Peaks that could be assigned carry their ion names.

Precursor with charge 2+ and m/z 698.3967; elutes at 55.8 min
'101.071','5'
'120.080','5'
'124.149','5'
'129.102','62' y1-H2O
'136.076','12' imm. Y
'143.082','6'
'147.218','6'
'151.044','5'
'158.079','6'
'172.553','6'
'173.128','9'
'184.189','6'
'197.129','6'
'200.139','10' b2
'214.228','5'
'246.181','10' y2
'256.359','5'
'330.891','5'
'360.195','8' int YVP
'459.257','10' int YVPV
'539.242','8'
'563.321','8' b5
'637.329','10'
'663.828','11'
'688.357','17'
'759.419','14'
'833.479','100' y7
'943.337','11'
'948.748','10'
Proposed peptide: KATYVPVYVEVK
Posterior probability: 0.90
Competing matches: none found
PTMs: none | Chemical formula: C67H106N14O18 | Calculated mass: 1394.7810 Da | Bonds covered: 3 of 11 | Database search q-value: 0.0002 | Residues whose order the peaks leave open: K1-A2, T3-V5, P6-E10, V11-K12

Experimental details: Source organism: Drosophila melanogaster. Experimental condition: strain: w1118; material: sperm from seminal vesicles; time: 7 days old; medium: cornmeal medium. Proteins were proteolysed with trypsin. The mass spectrometer was Q Exactive.